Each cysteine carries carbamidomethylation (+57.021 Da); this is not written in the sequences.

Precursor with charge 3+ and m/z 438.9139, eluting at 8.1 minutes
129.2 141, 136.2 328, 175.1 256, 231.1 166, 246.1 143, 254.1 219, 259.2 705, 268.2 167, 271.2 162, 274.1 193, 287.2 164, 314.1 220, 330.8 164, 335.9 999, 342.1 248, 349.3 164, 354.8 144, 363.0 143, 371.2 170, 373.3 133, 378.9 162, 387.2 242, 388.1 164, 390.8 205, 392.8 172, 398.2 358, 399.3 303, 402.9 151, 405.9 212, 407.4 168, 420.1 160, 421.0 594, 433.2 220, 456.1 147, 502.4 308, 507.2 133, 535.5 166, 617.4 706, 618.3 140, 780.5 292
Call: LRKHYDEVVR 99%
Modified residues: none; Theoretical neutral mass: 1313.7204 Da; Matched intensity: 36%; Cleavages seen: 7 of 9; Protein: Large ribosomal subunit protein uL5 (rplE, A0A1S1P4W9); Neutral mass: 1313.720 Da; Order not shown by the fragments: L1-K3
Matched peaks:
136.2	immonium Y
175.1	y(1)
268.2	b(4)^2
274.1	y(2)
373.3	y(3)
390.8	y(6)^2
398.2	b(3)
407.4	b(6)^2
433.2	p-H2O^3
502.4	y(4)
535.5	b(4)
617.4	y(5)
618.3	y(5) 13C
780.5	y(6)

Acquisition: The analysed material came from Methylorubrum extorquens PA1. Cells lysed in 8 M urea by sonication, reduced with TCEP, alkylated with iodoacetamide, trypsin-digested, C18-desalted; nanoLC on a 50 cm EASY-Spray C18 column, Orbitrap Fusion DDA top-speed with HCD and ion-trap MS2. The sample: strain: PA1; material: bacterial cells. Protease for the digest: trypsin. Instrument used: Orbitrap Fusion. Fragmentation used: HCD. The fragment scans are low resolution (about ±0.5 m/z).